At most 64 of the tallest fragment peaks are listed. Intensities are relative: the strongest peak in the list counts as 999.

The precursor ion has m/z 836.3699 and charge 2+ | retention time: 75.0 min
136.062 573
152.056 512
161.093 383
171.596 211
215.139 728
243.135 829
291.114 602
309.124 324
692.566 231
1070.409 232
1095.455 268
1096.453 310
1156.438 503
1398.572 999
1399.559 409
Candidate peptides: {"IEEDEDHVQSTDIAA": 0.90}
PTMs: none; Chemical formula: C68H106N18O31; Theoretical neutral mass: 1670.7271 Da; Precursor error: -1.1 ppm; Explained intensity: 49%; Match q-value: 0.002; Observed mass: 1670.725 Da; Specificity: one end was not made by the enzyme; Residues the ladder does not order: I1-E2, E3-Q9, S10-D12
Peak assignments: y2 161.09, a2 215.14, b2 243.14, b9 1095.46, b9 isotope 1096.45, b12 1398.57

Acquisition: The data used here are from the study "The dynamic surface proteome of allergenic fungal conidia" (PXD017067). Experimental condition: strain: CEA10; material: resting conidia. Proteolytic enzyme: trypsin. MS instrument: Q Exactive.